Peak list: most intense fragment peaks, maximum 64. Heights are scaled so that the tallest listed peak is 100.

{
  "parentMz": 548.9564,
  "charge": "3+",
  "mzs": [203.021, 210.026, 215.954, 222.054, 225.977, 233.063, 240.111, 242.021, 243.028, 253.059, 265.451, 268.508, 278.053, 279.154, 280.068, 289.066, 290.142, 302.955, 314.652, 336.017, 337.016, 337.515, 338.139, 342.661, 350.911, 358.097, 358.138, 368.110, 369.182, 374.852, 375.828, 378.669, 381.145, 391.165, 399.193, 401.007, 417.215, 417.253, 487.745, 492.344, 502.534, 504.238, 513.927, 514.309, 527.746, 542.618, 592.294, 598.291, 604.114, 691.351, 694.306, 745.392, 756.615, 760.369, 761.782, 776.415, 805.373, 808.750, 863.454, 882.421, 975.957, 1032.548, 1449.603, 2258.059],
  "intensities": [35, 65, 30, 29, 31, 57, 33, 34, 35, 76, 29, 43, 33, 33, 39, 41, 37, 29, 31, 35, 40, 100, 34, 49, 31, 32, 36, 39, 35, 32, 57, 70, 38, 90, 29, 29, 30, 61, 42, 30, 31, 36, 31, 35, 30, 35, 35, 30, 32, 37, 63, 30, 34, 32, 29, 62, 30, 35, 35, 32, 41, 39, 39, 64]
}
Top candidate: AQNQVLQSSEVEGKK - tentative, 60% / another sequence or form - tentative, 40%
Neutral mass: 1643.847 Da
Interpreted peaks:
* 487.75 = y9-NH3++
* 776.42 = y7
* 863.45 = y8

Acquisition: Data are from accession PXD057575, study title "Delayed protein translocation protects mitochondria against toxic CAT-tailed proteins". The specimen is from Saccharomyces cerevisiae. Experimental condition: material: cells; treatment: GFP-Trap pull-down of NS-mtGFP; medium: SLac-Ura with 0.5% galactose; time: 20 h growth; extract: on-bead tryptic digest. Proteins were cut into peptides with trypsin. The instrument was impact II. Multiply charged fragments may be listed at their singly charged m/z, since the data were charge-deconvoluted.